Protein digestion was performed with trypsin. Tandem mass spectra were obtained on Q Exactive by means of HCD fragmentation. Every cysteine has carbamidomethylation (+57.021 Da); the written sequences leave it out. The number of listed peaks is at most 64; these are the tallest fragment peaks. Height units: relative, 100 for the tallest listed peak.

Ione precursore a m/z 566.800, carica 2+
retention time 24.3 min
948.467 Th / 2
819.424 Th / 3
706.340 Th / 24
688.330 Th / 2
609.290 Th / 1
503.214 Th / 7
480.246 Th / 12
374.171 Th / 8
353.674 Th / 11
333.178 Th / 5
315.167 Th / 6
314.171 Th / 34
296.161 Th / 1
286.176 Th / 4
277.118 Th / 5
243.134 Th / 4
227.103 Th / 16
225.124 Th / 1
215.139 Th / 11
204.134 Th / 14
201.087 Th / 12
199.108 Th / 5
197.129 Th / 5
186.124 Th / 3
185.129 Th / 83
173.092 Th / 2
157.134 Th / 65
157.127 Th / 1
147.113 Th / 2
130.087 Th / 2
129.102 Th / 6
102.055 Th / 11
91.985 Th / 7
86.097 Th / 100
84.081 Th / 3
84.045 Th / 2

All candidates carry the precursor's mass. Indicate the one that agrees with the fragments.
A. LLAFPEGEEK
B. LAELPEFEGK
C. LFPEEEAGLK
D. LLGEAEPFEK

LAELPEFEGK (B). The b and y ions that match come to 1 for A, 11 for B, 1 for C and 1 for D.

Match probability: 99%
Ions assigned: 84.045 -> imm E-H2O, 84.081 -> imm K-NH3, 86.097 -> imm L/I, 102.055 -> imm E, 129.102 -> y_1-H2O, 130.087 -> y_1-NH3, 147.113 -> y_1, 157.134 -> a_2, 173.092 -> int. AE-CO, 185.129 -> b_2, 186.124 -> y_2-H2O, 199.108 -> int. PE-CO, 201.087 -> int. AE, 204.134 -> y_2, 215.139 -> int. EL-CO, 225.124 -> int. EL-H2O, 227.103 -> int. PE, 243.134 -> int. EL, 277.118 -> int. EF, 286.176 -> a_3, 296.161 -> b_3-H2O, 314.171 -> b_3, 315.167 -> y_3-H2O, 333.178 -> y_3, 353.674 -> y_6++, 374.171 -> int. PEF, 480.246 -> y_4, 503.214 -> int. PEFE, 609.290 -> y_5, 688.330 -> y_6-H2O, 706.340 -> y_6, 819.424 -> y_7, 948.467 -> y_8